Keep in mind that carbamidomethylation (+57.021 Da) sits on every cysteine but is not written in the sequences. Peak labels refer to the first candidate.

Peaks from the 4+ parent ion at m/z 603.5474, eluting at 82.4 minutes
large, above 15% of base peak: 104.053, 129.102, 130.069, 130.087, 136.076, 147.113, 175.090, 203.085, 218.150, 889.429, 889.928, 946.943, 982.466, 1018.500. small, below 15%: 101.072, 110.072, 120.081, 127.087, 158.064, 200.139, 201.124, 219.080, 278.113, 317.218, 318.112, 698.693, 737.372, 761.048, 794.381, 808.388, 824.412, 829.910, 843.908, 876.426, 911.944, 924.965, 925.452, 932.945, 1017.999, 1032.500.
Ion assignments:
147.113 y1 +K
218.150 y2 +A
317.218 y3 +V
698.693 y17+++
203.085 b2 +MA
318.112 b3 +D
129.102 y1-H2O
130.087 y1-NH3
200.139 y2-H2O
201.124 y2-NH3
175.090 a2
278.113 int. YN
101.072 imm(Q)
104.053 imm(M)
136.076 imm(Y)
Peptide: MADMYTRLMASRQYVYNVAK
Certainty: probable, 90%
Chemical formula: C105H167N29O30S3
Monoisotopic mass: 2410.1596 Da
Precursor mass error: +0.4 ppm
Bonds covered: 5 of 19
Organism: Mus musculus
Measured neutral mass: 2410.160 Da
Order not shown by the fragments: M1-A2, M4-N17

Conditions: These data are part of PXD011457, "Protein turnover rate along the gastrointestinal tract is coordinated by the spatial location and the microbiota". Organism(s): Mus musculus. For digestion, trypsin was used. The spectra were recorded with HCD fragmentation.